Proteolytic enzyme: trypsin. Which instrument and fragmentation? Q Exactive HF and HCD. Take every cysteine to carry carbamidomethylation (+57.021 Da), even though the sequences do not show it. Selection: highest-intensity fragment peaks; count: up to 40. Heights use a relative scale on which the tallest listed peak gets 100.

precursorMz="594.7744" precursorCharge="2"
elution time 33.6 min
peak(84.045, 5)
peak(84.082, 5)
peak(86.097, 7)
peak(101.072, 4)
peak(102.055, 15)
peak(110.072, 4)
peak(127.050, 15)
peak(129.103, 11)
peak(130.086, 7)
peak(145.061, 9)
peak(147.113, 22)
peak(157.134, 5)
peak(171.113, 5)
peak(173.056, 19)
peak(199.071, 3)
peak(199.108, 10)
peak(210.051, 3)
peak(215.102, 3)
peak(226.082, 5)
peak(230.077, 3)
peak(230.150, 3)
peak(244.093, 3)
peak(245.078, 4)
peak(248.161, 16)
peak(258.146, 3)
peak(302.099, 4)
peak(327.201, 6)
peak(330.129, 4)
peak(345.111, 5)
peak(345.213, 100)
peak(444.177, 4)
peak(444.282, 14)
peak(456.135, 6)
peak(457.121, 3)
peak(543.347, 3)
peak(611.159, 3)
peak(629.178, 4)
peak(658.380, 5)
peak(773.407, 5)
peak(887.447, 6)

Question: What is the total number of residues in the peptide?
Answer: It contains 11 residues.

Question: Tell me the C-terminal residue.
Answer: K, that is, lysine.

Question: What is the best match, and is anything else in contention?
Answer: GDENDDVVPTK
Assignment confidence: near certain

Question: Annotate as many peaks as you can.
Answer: y1 (147.113); y2 (248.161); y3 (345.213); y4 (444.282); y5 (543.347); y6 (658.380); y7 (773.407); y8 (887.447); b2 (173.056); b3 (302.099); y1-H2O (129.103); y1-NH3 (130.086); y2-H2O (230.150); y3-H2O (327.201); a2 (145.061); int. PT-CO (171.113); int. PT (199.108); int. DV (215.102); int. EN-H2O (226.082); int. ND (230.077); int. EN (244.093); int. DE (245.078); int. DDV (330.129); immonium E-H2O (84.045); immonium K-NH3 (84.082); immonium E (102.055)

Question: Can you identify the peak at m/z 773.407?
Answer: It is y7 at m/z 773.407: the last 7 residues (DDVVPTK), charge 1+.

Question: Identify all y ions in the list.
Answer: y1, y2, y3, y4, y5, y6, y7 and y8.